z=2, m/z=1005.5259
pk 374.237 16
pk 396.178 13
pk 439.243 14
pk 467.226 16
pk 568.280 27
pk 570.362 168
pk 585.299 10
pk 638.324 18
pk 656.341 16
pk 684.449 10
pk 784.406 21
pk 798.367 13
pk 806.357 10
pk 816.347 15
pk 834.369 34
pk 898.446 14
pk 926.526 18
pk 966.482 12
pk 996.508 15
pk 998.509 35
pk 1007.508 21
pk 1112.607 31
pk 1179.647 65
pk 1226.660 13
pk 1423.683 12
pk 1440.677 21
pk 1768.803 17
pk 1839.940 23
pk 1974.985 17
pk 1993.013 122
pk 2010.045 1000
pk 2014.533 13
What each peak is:
  374.237 y3 +LNK
  570.362 y5 +PV
  926.526 y8 +ENL
  1112.607 y9 +W
  1226.660 y10 +N
  1839.940 y17
  585.299 b7
  656.341 b8 +A
  784.406 b9 +Q
  898.446 b10 +N
  1440.677 b14
  467.226 b6-17
  568.280 b7-17
  638.324 b8-18
  1423.683 b14-17
  996.508 precursor-18(2+)
  2010.045 precursor
Putative peptide: GLAGNATAQNWENLPVLNK
Estimated confidence: 90%
Calculated monoisotopic mass: 2009.0330 Da
Precursor mass error: +2.1 ppm
Share of listed intensity explained: 78%
Bonds covered: 8 of 18
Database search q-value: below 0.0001
Neutral mass: 2009.037 Da

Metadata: Organism: Flavobacterium johnsoniae. Proteolysis: trypsin. Instrument used: timsTOF Pro.